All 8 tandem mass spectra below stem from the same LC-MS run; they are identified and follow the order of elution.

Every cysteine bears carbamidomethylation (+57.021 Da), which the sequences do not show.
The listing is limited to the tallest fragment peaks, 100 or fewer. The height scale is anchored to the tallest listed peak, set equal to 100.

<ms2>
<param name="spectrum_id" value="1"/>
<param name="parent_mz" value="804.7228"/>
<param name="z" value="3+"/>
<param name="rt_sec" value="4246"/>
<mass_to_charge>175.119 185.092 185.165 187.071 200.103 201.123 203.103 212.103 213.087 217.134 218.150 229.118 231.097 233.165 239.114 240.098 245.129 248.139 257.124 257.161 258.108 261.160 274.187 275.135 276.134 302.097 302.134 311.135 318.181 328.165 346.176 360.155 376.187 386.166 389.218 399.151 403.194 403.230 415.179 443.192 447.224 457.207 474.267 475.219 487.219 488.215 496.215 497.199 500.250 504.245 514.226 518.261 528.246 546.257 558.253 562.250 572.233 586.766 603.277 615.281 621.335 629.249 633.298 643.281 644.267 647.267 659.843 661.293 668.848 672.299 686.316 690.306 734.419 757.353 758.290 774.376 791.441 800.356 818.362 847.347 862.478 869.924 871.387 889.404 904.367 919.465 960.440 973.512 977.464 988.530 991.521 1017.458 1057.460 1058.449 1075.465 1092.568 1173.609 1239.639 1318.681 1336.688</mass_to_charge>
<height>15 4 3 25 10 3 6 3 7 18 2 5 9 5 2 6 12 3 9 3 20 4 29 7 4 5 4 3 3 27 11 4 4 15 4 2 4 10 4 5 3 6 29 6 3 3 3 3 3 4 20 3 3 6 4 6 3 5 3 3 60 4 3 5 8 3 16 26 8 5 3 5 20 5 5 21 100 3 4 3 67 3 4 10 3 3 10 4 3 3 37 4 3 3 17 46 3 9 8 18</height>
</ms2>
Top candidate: DAAQQFIDADPFTEAGLFAEVR as its M+1 isotope, 99%
Annotation:
791.441,y7
862.478,y8
621.335,y5
1092.568,y10
991.521,y9
274.187,y2
474.267,y4
328.165,internal PFT-H2O
661.293,b6
187.071,b2
774.376,b7
258.108,b3
734.419,y6
514.226,b5
217.134,internal PF-CO
1336.688,y12
1075.465,b10
659.843,y12-H2O^2+
386.166,b4
175.119,y1
245.129,internal PF
346.176,internal PFT
960.440,b9
200.103,internal AQ
403.230,y3
889.404,b8
1239.639,y11
231.097,internal TE
257.124,internal QQ
668.848,y12^2+
644.267,b6-NH3
1318.681,y12-H2O
213.087,internal DP
475.219,internal PFTE
203.103,internal TE-CO
240.098,b3-H2O
546.257,internal PFTEA
233.165,internal FI-CO
302.097,internal DAD
229.118,internal ID
757.353,b7-NH3
643.281,b6-H2O
504.245,internal QFID
261.160,internal FI
415.179,internal IDAD
360.155,internal DPF
973.512,y9-H2O
389.218,internal QFI
185.092,internal DP-CO
871.387,b8-H2O
276.134,internal QF
376.187,internal FID
302.134,internal TEA
497.199,b5-NH3
603.277,internal PFTEAG
1058.449,b10-NH3
447.224,internal FIDA
318.181,internal GLF
257.161,y2-NH3
633.298,a6
248.139,internal QF-CO
201.123,internal ID-CO
1057.460,b10-H2O
496.215,b5-H2O
399.151,internal DADP

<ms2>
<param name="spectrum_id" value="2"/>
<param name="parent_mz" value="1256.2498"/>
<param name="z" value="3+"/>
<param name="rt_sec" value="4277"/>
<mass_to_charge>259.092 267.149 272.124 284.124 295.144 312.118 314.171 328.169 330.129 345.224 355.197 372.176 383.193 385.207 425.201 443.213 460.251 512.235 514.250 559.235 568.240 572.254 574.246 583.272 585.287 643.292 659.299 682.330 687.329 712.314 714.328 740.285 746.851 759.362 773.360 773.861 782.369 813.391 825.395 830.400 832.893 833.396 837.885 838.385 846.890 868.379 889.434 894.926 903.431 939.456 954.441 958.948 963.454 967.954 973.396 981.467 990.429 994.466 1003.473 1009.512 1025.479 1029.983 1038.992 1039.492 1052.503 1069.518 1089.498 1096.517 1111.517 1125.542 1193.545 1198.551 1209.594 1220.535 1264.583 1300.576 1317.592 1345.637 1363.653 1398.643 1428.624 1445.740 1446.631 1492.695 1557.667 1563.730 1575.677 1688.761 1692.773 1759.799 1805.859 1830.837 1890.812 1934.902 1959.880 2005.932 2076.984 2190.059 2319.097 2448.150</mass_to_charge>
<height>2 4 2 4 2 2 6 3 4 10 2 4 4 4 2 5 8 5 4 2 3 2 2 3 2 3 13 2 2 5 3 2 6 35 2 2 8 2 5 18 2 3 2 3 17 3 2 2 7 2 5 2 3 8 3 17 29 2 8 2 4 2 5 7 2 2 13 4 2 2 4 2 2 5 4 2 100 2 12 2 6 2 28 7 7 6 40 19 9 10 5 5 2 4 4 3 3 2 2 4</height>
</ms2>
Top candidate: FFSADGDKLPDAVEAEIEAAIEEPMVCAPSDDLGR as its M+2 isotope, 99%
Annotation:
1317.592,y12
1575.677,y14
759.362,y7
990.429,y9
1446.631,y13
1688.761,y15
830.400,y8
846.890,b16^2+
981.467,b9
659.299,y12^2+
1089.498,y10
1363.653,b13
1759.799,y16
345.224,y3
1692.773,b16
967.954,b18^2+
460.251,y4
1003.473,b19^2+
782.369,b15^2+
1492.695,b14
903.431,b17^2+
1039.492,b20^2+ isotope
1557.667,y14-H2O
314.171,internal AEI
1563.730,b15
1428.624,y13-H2O
746.851,b14^2+
1830.837,y17
1805.859,b17
443.213,internal EAEI
1220.535,y11
1038.992,b20^2+
512.235,internal PDAVE
284.124,internal PDA
1264.583,b12
330.129,internal EAE
1959.880,y18
2448.150,b23
383.193,internal PDAV
372.176,internal EIE
1934.902,b18
1193.545,b11
267.149,a2
385.207,internal IEAA
868.379,b8
568.240,b5
328.169,internal PMV
963.454,b9-H2O
2076.984,b20
838.385,b16-NH3^2+
583.272,internal PDAVEA
973.396,y9-NH3
2005.932,b19
272.124,internal EAA
2190.059,b21
773.861,b15-NH3^2+
837.885,b16-H2O^2+
1345.637,b13-H2O
295.144,b2
773.360,b15-H2O^2+
682.330,b13^2+
559.235,internal PMVCA
894.926,b17-NH3^2+
994.466,b19-H2O^2+
2319.097,b22
259.092,internal EE
958.948,b18-H2O^2+
1029.983,b20-H2O^2+
1300.576,y12-NH3
312.118,internal EAE-H2O
740.285,b7

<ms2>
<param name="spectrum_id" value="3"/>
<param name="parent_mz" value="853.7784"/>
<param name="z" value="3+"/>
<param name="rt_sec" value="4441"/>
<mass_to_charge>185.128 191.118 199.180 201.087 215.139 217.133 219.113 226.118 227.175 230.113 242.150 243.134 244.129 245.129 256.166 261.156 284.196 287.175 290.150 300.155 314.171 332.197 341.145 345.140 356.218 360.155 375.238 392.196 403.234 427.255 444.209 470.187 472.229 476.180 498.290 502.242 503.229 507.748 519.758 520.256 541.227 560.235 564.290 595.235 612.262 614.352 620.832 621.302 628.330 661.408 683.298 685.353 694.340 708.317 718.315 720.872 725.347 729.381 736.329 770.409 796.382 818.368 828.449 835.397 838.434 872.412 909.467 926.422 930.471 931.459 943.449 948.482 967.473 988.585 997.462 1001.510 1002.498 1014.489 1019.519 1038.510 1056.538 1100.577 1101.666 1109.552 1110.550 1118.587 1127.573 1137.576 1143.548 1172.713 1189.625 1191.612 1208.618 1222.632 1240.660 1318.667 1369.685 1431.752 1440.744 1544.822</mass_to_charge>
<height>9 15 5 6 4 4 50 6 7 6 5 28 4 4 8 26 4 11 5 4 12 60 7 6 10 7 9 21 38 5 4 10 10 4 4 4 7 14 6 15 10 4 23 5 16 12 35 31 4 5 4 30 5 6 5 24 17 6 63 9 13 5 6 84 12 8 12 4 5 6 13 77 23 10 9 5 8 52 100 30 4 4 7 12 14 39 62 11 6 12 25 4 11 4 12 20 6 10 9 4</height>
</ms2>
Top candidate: FAIAPENEAALLEAVALVDTQMNK as its M+1 isotope, 99%
Annotation:
1019.519,y9
835.397,y7
948.482,y8
736.329,y6
1127.573,b11
332.197,b3
1014.489,b10
219.113,b2
1118.587,y10
403.234,b4
621.302,y5
243.134,internal LE
261.156,y2
1189.625,y11
392.196,y3
1318.667,y12
612.262,internal PENEAA
520.256,y4
191.118,a2
1110.550,b11-NH3
943.449,b9
314.171,internal LEA
1109.552,b11-H2O
1240.660,b12
1431.752,y13
541.227,internal PENEA
470.187,internal PENE
356.218,internal LLE
185.128,internal AI
1440.744,b14
997.462,b10-NH3
375.238,a4
872.412,b8
1002.498,y9-NH3
256.166,internal AIA
503.229,y4-NH3
227.175,internal LL
341.145,internal PEN
360.155,y6-NH3^2+
201.087,internal EA
345.140,internal DTQ
230.113,internal TQ
931.459,y8-NH3
818.368,y7-NH3
242.150,internal AVA
1001.510,y9-H2O
718.315,y6-H2O
427.255,internal ALLE
930.471,y8-H2O
199.180,internal LL-CO
284.196,internal VAL
926.422,b9-NH3
244.129,y2-NH3
444.209,internal VDTQ
300.155,internal EAV
502.242,y4-H2O
215.139,internal LE-CO
1100.577,y10-H2O
1544.822,y14
476.180,internal DTQM

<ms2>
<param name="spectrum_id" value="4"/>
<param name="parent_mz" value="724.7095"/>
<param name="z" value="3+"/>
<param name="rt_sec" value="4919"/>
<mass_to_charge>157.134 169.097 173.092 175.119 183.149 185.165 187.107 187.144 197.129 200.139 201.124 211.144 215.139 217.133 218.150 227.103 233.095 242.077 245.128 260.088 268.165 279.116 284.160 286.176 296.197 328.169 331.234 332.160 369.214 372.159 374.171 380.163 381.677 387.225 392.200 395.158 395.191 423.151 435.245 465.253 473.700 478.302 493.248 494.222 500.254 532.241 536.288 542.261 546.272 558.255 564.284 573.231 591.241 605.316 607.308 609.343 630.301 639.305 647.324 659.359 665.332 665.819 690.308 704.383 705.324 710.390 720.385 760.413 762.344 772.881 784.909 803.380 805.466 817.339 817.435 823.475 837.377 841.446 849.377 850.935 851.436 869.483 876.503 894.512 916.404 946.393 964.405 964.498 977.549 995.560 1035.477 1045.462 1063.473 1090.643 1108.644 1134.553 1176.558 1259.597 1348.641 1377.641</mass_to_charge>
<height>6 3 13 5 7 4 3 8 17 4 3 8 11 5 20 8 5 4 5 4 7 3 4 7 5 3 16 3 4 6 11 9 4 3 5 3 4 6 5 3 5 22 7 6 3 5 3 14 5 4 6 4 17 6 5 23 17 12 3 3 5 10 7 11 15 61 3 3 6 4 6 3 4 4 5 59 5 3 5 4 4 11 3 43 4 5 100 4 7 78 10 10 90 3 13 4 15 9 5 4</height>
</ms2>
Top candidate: FPEPAYGSDVITALTMFLAK as its M+1 isotope, 95%
Annotation:
964.405,b9
1063.473,b10
995.560,y9
710.390,y6
823.475,y7
894.512,y8
609.343,y5
478.302,y4
218.150,y2
591.241,internal PAYGSD
197.129,internal IT-H2O
331.234,y3
705.324,b6
1176.558,b11
542.261,b5
173.092,internal TA
1108.644,y10
215.139,internal IT
374.171,b3
1045.462,b10-H2O
1035.477,a10
380.163,internal TMF
1259.597,b12-H2O
227.103,internal PE
187.144,internal IT-CO
493.248,internal LTMF
268.165,internal ITA-H2O
286.176,internal ITA
977.549,y9-H2O
762.344,b7
423.151,internal YGSD
245.128,b2
946.393,b9-H2O
392.200,internal MFL
217.133,a2
849.377,b8
233.095,internal TM
1348.641,b13
395.191,internal PEPA
260.088,internal GSD
805.466,y7-H2O
242.077,internal GSD-H2O
558.255,internal PEPAY
200.139,y2-H2O
876.503,y8-H2O
279.116,internal MF
169.097,internal PA
201.124,y2-NH3
332.160,internal PAY
387.225,internal TALT

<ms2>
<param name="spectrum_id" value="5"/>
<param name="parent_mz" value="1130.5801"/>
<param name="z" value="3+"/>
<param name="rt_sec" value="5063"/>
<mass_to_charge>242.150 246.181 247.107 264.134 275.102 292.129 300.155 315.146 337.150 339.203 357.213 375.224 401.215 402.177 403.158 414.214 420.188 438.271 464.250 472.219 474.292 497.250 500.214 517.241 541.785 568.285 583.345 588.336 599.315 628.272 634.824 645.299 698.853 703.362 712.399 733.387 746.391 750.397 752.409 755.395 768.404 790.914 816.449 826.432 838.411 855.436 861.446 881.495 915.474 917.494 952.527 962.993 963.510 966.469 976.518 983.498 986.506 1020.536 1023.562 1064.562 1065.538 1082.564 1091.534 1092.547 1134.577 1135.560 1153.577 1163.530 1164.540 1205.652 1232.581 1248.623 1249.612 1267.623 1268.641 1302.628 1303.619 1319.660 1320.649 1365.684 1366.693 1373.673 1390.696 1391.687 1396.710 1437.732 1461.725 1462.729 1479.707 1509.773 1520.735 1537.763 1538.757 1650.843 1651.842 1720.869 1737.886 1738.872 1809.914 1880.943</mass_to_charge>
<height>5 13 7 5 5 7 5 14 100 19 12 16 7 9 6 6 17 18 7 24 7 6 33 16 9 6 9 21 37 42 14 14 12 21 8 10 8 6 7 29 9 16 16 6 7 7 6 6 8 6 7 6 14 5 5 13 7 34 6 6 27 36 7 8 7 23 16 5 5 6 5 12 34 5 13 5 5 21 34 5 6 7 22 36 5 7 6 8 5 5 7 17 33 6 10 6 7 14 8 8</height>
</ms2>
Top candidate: QPQYQPLQVWQLAASLFAANN[Deamidated]GFLDNVEVK, 95%
Annotation:
337.150,b3-NH3
628.272,b5-NH3
1082.564,b9
1391.687,y13
1249.612,y11
1020.536,y9
1320.649,y12
1538.757,y14
500.214,b4-NH3
1065.538,b9-NH3
1135.560,y10
588.336,y5
703.362,y6
339.203,internal QPL
438.271,internal PLQV
420.188,internal QYQ
375.224,y3
517.241,b4
816.449,y7
315.146,internal WQ
1738.872,b15
645.299,b5
963.510,y8
983.498,b8
1268.641,b10
246.181,y2
357.213,y3-H2O
1651.842,b14
1880.943,y18
1809.914,y17
855.436,b7
1373.673,y13-H2O
838.411,b7-NH3
1520.735,y14-H2O
292.129,internal QY
474.292,y4
752.409,internal PLQVWQ
1720.869,b15-H2O
568.285,y10^2+
826.432,y15^2+
1064.562,b9-H2O
414.214,internal QVW
966.469,b8-NH3
1303.619,y12-NH3
264.134,internal QY-CO
1232.581,y11-NH3
242.150,internal LQ
1302.628,y12-H2O
1396.710,b11
1509.773,b12

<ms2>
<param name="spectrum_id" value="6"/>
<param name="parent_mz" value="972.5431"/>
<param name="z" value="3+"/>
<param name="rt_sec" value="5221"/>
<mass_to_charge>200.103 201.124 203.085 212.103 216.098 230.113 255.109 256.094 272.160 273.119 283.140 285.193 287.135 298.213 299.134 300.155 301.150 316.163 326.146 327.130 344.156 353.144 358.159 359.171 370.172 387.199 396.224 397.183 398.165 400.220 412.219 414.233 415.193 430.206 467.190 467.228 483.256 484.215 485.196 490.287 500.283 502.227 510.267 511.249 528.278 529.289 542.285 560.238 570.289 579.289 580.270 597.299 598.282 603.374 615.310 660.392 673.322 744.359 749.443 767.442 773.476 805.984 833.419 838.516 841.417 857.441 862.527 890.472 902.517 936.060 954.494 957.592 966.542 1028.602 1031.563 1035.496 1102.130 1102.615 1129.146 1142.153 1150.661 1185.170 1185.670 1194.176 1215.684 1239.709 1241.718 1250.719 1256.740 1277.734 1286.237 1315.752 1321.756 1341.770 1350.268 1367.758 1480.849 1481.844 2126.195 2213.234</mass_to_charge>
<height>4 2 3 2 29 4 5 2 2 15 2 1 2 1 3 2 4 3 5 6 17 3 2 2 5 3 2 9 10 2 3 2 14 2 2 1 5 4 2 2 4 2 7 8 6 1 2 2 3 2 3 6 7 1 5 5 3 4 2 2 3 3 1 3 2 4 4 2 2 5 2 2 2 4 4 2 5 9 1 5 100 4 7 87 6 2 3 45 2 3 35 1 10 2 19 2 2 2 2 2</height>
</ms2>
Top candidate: NTGAALSPFNAFLILQGIETLALRLDR as its M+1 isotope, 99%
Annotation:
1150.661,y20^2+
1194.176,y21^2+
1250.719,y22^2+
1286.237,y23^2+
216.098,b2
1350.268,y25^2+
344.156,b4
273.119,b3
415.193,b5
398.165,b5-NH3
1321.756,y24^2+
397.183,b5-H2O
511.249,b6-NH3
510.267,b6-H2O
598.282,b7-NH3
1185.670,y21-NH3^2+
528.278,b6
327.130,b4-NH3
597.299,b7-H2O
255.109,b3-H2O
936.060,y16^2+
1142.153,y20-NH3^2+
1102.130,y19^2+
615.310,b7
326.146,b4-H2O
1028.602,y18^2+
500.283,a6
200.103,internal GAA
862.527,y15^2+
230.113,internal TGA
301.150,internal TGAA
1185.170,y21-H2O^2+
1277.734,y23-NH3^2+
1241.718,y22-H2O^2+
805.984,y14^2+
387.199,a5
316.163,a4
749.443,y13^2+
957.592,y8
1367.758,y12-NH3
201.124,internal LS
1481.844,y13-NH3 isotope
1480.849,y13-NH3
1239.709,y11-NH3
966.542,prec-NH3^3+
300.155,internal GIE
841.417,b9-H2O
1256.740,y11
212.103,internal TGA-H2O
272.160,internal ALS
430.206,internal PFNA
359.171,internal PFN
256.094,b3-NH3
298.213,internal LAL

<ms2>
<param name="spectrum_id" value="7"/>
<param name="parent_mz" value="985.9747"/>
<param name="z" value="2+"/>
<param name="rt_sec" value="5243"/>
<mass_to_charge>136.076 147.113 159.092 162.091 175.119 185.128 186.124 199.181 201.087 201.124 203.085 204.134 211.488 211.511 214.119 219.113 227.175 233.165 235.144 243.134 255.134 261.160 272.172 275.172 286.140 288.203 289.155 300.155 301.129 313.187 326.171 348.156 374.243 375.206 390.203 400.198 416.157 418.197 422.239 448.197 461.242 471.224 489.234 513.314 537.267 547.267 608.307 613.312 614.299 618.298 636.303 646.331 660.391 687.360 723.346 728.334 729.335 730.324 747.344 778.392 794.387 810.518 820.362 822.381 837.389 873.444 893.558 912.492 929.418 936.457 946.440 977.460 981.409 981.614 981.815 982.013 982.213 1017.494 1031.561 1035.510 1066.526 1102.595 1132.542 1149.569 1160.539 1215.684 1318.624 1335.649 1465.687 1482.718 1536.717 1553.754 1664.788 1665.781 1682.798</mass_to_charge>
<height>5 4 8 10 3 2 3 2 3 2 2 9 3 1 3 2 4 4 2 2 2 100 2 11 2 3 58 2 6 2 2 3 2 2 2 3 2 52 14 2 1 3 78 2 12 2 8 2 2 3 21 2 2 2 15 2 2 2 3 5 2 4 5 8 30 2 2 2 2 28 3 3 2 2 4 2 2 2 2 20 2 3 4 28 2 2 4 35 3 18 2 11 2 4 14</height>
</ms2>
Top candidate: [Delta:H(2)C(2)]-YVEAFWNVVNWDFAGK, 85%
Annotation:
261.160,a2
489.234,b4
289.155,b2
418.197,b3
1335.649,y11
837.389,y7
1149.569,y10
936.457,y8
636.303,b5
1482.718,y12
723.346,y6
1682.798,y14
422.239,y4
537.267,y5
275.172,y3
1553.754,y13
162.091,a1
204.134,y2
822.381,b6
608.307,a5
159.092,imm. W
301.129,internal WN
136.076,imm. Y
820.362,y7-NH3
1132.542,y10-NH3
147.113,y1
1665.781,y14-NH3
1318.624,y11-NH3
618.298,b5-H2O
348.156,internal EAF
400.198,internal WNV
214.119,internal NV
977.460,prec-NH3^2+
471.224,b4-H2O
186.124,y2-H2O
1465.687,y12-NH3
201.087,internal EA
547.267,internal FWNV
416.157,internal NWD
448.197,internal FWN
1664.788,y14-H2O
313.187,internal NVV
300.155,internal VEA
794.387,a6
390.203,a3
1536.717,y13-NH3
219.113,internal AF
461.242,a4

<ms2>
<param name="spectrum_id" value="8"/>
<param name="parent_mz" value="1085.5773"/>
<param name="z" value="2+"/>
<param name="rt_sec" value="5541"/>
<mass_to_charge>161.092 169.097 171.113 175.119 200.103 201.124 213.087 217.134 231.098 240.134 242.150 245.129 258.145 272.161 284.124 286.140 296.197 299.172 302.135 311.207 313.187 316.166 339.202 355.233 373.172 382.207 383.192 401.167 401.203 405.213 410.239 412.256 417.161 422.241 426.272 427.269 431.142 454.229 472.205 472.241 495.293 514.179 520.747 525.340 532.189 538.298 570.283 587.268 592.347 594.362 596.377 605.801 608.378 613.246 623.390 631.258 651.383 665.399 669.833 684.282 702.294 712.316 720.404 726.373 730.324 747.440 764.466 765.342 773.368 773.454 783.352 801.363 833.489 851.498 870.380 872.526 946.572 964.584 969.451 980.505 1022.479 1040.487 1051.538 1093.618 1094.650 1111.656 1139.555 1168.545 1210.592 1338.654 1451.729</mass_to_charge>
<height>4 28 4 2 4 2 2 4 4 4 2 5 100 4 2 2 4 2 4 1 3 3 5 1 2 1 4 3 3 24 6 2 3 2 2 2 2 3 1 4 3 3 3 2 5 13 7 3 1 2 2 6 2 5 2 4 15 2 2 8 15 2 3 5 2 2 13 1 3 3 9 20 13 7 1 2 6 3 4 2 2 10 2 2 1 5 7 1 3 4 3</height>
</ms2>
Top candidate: AVTEADDVPAAVAQLISLFPAA as its M+1 isotope, 99%
Annotation:
258.145,y3
169.097,internal PA
405.213,y4
801.363,b8
702.294,b7
538.298,internal PAAVAQ
1040.487,b11
783.352,b8-H2O
684.282,b7-H2O
1139.555,b12
410.239,internal PAAVA
339.202,internal VPAA
245.129,internal FP
1111.656,y11-H2O
472.241,b5
200.103,internal AQ
231.098,internal TE
171.113,b2
240.134,y3-H2O
161.092,y2
272.161,b3
1338.654,b14
969.451,b10
217.134,internal FP-CO
383.192,b4-H2O
302.135,internal TEA
1210.592,b13
401.203,b4
1451.729,b15
313.187,internal AQL
587.268,b6
316.166,internal FPA
401.167,internal ADDV
773.368,a8
454.229,b5-H2O
417.161,internal TEAD
201.124,internal VT
426.272,internal AQLI
242.150,internal QL
431.142,internal EADD
284.124,internal TEA-H2O
1022.479,b11-H2O
299.172,internal VAQ
412.256,internal VAQL
213.087,internal TE-H2O
355.233,internal QLI

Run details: The sample originates from Cupriavidus necator H16. Conditions of this sample: strain: H16 (DSM 428); genome: GCA_000009285.2; material: whole cells; setting: chemostat steady state; medium: minimal medium, ammonium limitation (fructose carbon source); dilution rate: 0.20 per hour. Digestion: trypsin. MS instrument: Q Exactive HF | fragmentation: HCD.